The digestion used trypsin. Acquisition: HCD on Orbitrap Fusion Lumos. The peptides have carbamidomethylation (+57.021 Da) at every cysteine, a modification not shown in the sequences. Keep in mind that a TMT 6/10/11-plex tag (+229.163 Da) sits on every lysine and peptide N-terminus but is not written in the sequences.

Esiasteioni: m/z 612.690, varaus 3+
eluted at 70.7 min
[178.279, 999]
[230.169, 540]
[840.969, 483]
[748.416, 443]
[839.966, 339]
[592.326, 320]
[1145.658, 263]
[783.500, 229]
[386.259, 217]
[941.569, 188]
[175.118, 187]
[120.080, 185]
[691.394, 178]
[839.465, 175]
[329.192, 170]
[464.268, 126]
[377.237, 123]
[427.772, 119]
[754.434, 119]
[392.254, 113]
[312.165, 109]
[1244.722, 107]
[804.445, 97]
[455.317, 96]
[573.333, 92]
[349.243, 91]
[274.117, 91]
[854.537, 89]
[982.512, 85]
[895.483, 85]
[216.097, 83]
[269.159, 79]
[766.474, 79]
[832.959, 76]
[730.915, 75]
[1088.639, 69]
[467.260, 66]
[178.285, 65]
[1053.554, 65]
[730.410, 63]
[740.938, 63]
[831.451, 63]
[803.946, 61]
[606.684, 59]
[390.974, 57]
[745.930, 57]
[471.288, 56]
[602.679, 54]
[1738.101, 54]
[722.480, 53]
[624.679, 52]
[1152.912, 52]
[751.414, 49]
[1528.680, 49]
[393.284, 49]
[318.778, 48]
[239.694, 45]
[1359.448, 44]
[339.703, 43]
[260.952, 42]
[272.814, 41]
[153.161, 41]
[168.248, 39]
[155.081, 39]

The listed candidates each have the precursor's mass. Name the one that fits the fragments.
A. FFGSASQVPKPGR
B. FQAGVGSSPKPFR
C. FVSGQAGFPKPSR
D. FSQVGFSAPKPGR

Chosen: D (FSQVGFSAPKPGR). The counts of b and y ions that match are 8 for A, 3 for B, 5 for C and 22 for D.

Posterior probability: 99%
Matched peaks: 120.08 (Imm-F), 155.08 (PG internal), 175.12 (y1), 216.10 (SQ internal), 230.17 (cleaved tag), 312.17 (y3-NH3), 329.19 (y3), 349.24 (a1), 377.24 (b1), 392.25 (y5++), 427.77 (y6++), 455.32 (PK internal), 464.27 (b2), 471.29 (y7++), 573.33 (y9++), 592.33 (b3), 606.68 (parent-H2O+++), 691.39 (b4), 730.41 (y12++), 730.92 (y12++ iso1), 748.42 (b5), 754.43 (b10++), 766.47 (y5-NH3), 783.50 (y5), 854.54 (y6), 895.48 (b6), 941.57 (y7), 982.51 (b7), 1053.55 (b8), 1088.64 (y8), 1145.66 (y9), 1244.72 (y10)